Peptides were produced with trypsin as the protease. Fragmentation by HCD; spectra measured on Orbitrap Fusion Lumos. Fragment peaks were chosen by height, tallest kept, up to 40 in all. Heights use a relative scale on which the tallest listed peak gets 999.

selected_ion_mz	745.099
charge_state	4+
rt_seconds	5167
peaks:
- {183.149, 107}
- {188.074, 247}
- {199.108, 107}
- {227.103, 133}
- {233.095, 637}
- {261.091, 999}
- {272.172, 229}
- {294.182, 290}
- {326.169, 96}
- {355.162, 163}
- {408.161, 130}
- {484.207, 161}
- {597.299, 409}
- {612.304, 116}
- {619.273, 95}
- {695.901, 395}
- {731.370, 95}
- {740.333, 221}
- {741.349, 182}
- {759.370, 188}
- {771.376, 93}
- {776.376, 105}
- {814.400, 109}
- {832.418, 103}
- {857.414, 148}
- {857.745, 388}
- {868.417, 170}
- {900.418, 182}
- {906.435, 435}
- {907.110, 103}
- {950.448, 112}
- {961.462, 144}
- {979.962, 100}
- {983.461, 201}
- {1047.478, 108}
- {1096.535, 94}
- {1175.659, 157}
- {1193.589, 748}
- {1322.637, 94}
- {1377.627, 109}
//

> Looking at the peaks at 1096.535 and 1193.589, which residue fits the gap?
The two peaks differ by 97.054; this matches proline (P), residue mass 97.053.

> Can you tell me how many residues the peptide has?
Peptide length = 25 residues.

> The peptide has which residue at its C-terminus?
Lysine (K)

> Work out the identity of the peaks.
294.18 = y2, 740.33 = y6, 868.42 = y7, 983.46 = y8, 1096.54 = y9, 1193.59 = y10, 597.30 = y10++, 1322.64 = y11, 814.40 = y14++, 906.44 = y16++, 979.96 = y17++, 857.41 = y22+++, 261.09 = b2, 408.16 = b3, 233.10 = a2, 199.11 = internal PE-CO, 227.10 = internal PE, 355.16 = internal PEQ, 484.21 = internal PEQE, 612.30 = internal PEQEK, 619.27 = internal PSSFAE, 759.37 = internal PEQEKF, 857.75 = y22+++ M+1

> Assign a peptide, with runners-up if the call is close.
MEFPEQEKFPSSFAEPLDKGEMEFK
Confidence in the match: near certain